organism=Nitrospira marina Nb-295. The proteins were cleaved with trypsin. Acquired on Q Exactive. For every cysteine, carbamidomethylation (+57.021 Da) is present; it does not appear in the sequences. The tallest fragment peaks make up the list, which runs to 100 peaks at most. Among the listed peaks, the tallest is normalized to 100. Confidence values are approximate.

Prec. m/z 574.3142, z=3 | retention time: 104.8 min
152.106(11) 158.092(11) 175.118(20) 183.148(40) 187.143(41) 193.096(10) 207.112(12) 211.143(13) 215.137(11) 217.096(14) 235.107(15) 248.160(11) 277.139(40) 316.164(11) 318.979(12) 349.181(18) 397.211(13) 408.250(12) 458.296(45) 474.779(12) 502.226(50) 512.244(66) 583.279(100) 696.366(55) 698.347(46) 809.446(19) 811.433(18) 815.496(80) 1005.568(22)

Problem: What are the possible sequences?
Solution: LTPGFEAPVLLAYSSR 0.99

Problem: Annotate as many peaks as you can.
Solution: 175.118 [y(1)], 349.181 [y(3)], 512.244 [y(4)], 583.279 [y(5)], 696.366 [y(6)], 809.446 [y(7)], 1005.568 [y(9)], 215.137 [b(2)], 158.092 [y(1)-NH3], 698.347 [b(7)-H2O], 187.143 [a(2)], 207.112 [AY-CO internal], 235.107 [AY internal], 502.226 [PGFEA internal]